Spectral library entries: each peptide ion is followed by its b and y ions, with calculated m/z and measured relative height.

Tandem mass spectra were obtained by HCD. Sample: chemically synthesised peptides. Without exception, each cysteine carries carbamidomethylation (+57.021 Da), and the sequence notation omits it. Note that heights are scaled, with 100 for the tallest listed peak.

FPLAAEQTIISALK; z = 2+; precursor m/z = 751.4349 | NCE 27
* 147.113: 21 "y1"
* 245.128: 31 "b2"
* 358.213: 33 "b3"
* 418.266: 24 "y4"
* 429.250: 32 "b4"
* 531.350: 13 "y5"
* 677.901: 100 "y13^2"
* 873.540: 13 "y8"
* 1002.583: 36 "y9"
* 1073.620: 42 "y10"
* 1144.657: 57 "y11"
* 1257.741: 45 "y12"

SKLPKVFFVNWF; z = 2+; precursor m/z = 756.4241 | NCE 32
* 166.086: 14 "y1"
* 216.134: 100 "b2"
* 329.218: 87 "b3"
* 352.166: 50 "y2"
* 400.755: 1 "b7^2"
* 426.271: 3 "b4"
* 466.208: 8 "y3"
* 474.289: 3 "b8^2"
* 523.823: 6 "b9^2"
* 554.366: 4 "b5"
* 565.277: 1 "y4"
* 580.845: 18 "b10^2"
* 653.434: 24 "b6"
* 673.885: 7 "b11^2"
* 712.345: 2 "y5"
* 800.503: 16 "b7"
* 947.571: 24 "b8"
* 1046.640: 39 "b9"
* 1086.577: 4 "y8"
* 1160.683: 92 "b10"
* 1183.630: 23 "y9"
* 1296.714: 6 "y10"
* 1346.762: 2 "b11"

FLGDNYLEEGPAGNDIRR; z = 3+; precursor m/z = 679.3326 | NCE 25
* 175.119: 1 "y1"
* 222.656: 1 "y3^2"
* 261.160: 20 "b2"
* 318.181: 2 "b3"
* 331.220: 1 "y2"
* 337.191: 1 "y5^2"
* 365.701: 1 "y6^2"
* 401.220: 1 "y7^2"
* 433.208: 2 "b4"
* 444.304: 1 "y3"
* 449.746: 1 "y8^2"
* 478.257: 4 "y9^2"
* 542.778: 3 "y10^2"
* 547.251: 1 "b5"
* 559.331: 1 "y4"
* 607.300: 7 "y11^2"
* 663.842: 13 "y12^2"
* 710.314: 1 "b6"
* 745.373: 6 "y13^2"
* 802.395: 9 "y14^2"
* 823.398: 1 "b7"
* 859.908: 6 "y15^2"
* 888.419: 100 "y16^2"
* 898.485: 1 "y8"
* 944.961: 8 "y17^2"
* 952.441: 1 "b8"
* 955.507: 1 "y9"
* 1081.484: 1 "b9"
* 1084.549: 1 "y10"
* 1138.505: 1 "b10"
* 1592.686: 1 "b15"

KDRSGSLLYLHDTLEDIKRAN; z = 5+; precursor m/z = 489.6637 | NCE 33
* 133.061: 4 "y1"
* 200.619: 1 "b3^2"
* 204.098: 1 "y2"
* 244.129: 1 "b2"
* 244.135: 1 "b4^2"
* 244.651: 5 "y4^2"
* 272.646: 1 "b5^2"
* 301.193: 100 "y5^2"
* 316.162: 1 "b6^2"
* 358.706: 11 "y6^2"
* 360.199: 12 "y3"
* 372.704: 6 "b7^2"
* 423.227: 2 "y7^2"
* 424.235: 4 "b11^3"
* 429.246: 11 "b8^2"
* 437.893: 9 "y11^3"
* 462.577: 6 "b12^3"
* 475.588: 3 "y12^3"
* 479.769: 2 "y8^2"
* 487.262: 1 "b4"
* 488.294: 28 "y4"
* 496.260: 8 "b13^3"
* 510.777: 5 "b9^2"
* 529.942: 2 "y13^3"
* 530.293: 4 "y9^2"
* 533.954: 1 "b14^3"
* 544.284: 1 "b5"
* 567.319: 2 "b10^2"
* 567.637: 2 "y14^3"
* 576.969: 1 "b15^3"
* 587.807: 9 "y10^2"
* 601.378: 2 "y5"
* 605.332: 1 "y15^3"
* 615.311: 2 "b16^3"
* 631.316: 1 "b6"
* 635.849: 1 "b11^2"
* 656.336: 8 "y11^2"
* 712.878: 2 "y12^2"
* 716.405: 3 "y6"
* 743.886: 3 "b13^2"
* 744.400: 5 "b7"
* 794.410: 1 "y13^2"
* 800.428: 2 "b14^2"
* 845.448: 2 "y7"
* 850.952: 1 "y14^2"
* 857.484: 2 "b8"
* 864.949: 1 "b15^2"
* 922.463: 1 "b16^2"
* 958.532: 1 "y8"
* 1020.547: 1 "b9"
* 1059.579: 1 "y9"
* 1174.606: 1 "y10"

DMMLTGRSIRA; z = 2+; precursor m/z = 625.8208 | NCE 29
* 247.075: 19 "b2"
* 378.115: 17 "b3"
* 446.272: 5 "y4"
* 491.199: 4 "b4"
* 502.787: 4 "y9^2"
* 568.307: 100 "y10^2"
* 581.297: 22 "b10^2"
* 892.402: 4 "b8"
* 1005.486: 5 "b9"